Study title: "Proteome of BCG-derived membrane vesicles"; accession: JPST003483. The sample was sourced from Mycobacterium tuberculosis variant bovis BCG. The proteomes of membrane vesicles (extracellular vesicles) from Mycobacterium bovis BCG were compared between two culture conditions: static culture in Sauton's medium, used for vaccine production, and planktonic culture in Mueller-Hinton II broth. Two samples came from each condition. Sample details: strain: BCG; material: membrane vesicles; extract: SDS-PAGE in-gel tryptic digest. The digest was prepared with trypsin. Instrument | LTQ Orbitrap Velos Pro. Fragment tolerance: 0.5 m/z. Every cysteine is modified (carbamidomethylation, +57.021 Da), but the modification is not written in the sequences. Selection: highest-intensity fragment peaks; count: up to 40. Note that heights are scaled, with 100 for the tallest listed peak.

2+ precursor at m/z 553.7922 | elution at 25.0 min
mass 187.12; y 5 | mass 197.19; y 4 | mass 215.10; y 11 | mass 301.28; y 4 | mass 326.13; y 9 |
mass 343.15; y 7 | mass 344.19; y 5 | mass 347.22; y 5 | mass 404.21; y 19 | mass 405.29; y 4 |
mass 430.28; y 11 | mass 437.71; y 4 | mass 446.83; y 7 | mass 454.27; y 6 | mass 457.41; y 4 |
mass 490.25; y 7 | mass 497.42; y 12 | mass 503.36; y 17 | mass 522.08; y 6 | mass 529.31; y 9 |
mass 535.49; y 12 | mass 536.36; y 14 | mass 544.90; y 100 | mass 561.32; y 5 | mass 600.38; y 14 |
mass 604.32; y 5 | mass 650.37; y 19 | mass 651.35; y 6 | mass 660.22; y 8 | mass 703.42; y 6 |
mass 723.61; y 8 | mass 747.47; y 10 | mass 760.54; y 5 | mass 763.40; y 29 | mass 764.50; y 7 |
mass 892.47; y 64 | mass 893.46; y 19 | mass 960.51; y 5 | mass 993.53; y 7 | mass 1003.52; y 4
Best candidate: LTELM(ox)VGAEK
Probability: 99%
Monoisotopic mass: 1105.5689 Da
Precursor mass error: +0.8 ppm
Cleavages seen: 8 of 9
Stretches of unproven order: A8-E9
Interpreted peaks: a2 (187.12) | b2-H2O (197.19) | b2 (215.10) | b3-H2O (326.13) | b3 (344.19) | y3 (347.22) | y4 (404.21) | y4+i (405.29) | y8-H2O^2 (437.71) | y8^2 (446.83) | b4 (457.41) | y9^2 (497.42) | y5 (503.36) | precursor-H2O^2 (544.90) | b5 (604.32) | y6 (650.37) | y6+i (651.35) | b6 (703.42) | b7 (760.54) | y7 (763.40) | y7+i (764.50) | y8 (892.47) | y8+i (893.46) | b9 (960.51) | y9 (993.53)